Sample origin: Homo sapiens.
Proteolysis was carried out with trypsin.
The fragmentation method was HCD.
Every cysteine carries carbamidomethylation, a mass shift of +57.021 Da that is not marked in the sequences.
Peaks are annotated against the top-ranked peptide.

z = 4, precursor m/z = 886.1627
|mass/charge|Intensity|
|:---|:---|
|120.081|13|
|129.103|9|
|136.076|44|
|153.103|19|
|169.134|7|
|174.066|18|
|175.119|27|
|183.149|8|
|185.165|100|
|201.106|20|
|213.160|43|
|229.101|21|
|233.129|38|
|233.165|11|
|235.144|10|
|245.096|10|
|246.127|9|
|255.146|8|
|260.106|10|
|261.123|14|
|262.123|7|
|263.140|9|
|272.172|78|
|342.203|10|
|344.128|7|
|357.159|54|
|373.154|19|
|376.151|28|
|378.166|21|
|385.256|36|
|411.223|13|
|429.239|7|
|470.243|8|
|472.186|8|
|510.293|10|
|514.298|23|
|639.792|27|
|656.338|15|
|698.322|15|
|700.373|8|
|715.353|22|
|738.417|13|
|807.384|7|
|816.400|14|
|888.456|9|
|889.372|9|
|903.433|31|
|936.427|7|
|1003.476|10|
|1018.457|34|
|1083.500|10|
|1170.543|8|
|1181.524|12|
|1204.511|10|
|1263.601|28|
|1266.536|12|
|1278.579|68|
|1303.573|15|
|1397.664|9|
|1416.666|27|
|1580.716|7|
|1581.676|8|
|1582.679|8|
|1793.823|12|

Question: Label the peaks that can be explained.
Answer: y1 (175.119) | y2 (272.172) | y3 (385.256) | y4 (514.298) | y5 (700.373) | y7 (888.456) | y8 (1003.476) | y10 (1263.601) | b2 (213.160) | b3 (342.203) | b4 (429.239) | b12 (1303.573) | b13 (1416.666) | b16 (1793.823) | y2-NH3 (255.146) | b4-H2O (411.223) | b5-H2O (510.293) | a2 (185.165) | internal-PY-CO (233.129) | internal-YV-CO (235.144) | internal-PM(ox) (245.096) | internal-PY (261.123) | internal-YV (263.140) | internal-PM(ox)Q (373.154) | internal-PYD (376.151) | internal-YVD (378.166) | immonium Y (136.076)

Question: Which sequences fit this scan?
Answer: VIESVSSDGHEYIYVDPM(ox)QLPYDSTWELPR
Reliability: 0.90
Competing matches: n/a

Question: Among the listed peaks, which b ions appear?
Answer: b2, b3, b4, b12, b13 and b16.

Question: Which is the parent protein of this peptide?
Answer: Platelet-derived growth factor receptor beta (PDGFRB, P09619), residues 568 to 597.

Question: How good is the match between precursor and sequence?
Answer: Referenced to the computed m/z of 886.1672, the error is -5.0 ppm.